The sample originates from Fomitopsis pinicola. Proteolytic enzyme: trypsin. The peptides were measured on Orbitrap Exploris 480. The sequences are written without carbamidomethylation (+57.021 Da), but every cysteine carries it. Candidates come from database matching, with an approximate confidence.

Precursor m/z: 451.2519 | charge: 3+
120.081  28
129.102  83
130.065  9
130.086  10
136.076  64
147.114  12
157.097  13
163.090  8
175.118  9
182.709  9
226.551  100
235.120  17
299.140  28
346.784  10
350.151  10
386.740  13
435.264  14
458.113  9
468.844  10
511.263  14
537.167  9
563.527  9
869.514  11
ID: GVYYPHLYIVK
Confidence: 90%
Elemental formula: C68H98N14O15
Monoisotopic mass: 1350.7336 Da
Precursor error: +0.2 ppm
Explained intensity: 50%
Bonds covered: 4 of 10
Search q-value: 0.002
From protein: WW domain-containing protein (FOMPIDRAFT_162140, S8EGH5)
Position in protein: 890-900
Order taken from the database: G1-V2, H6-V10
Ion assignments: a2 (129.102) | imm. Y (136.076) | int PH (235.120) | y7^2 (435.264) | int YPHL (511.263) | y6^2 (386.740) | b2 (157.097) | y1 (147.114) | y7 (869.514) | y1-NH3 (130.086)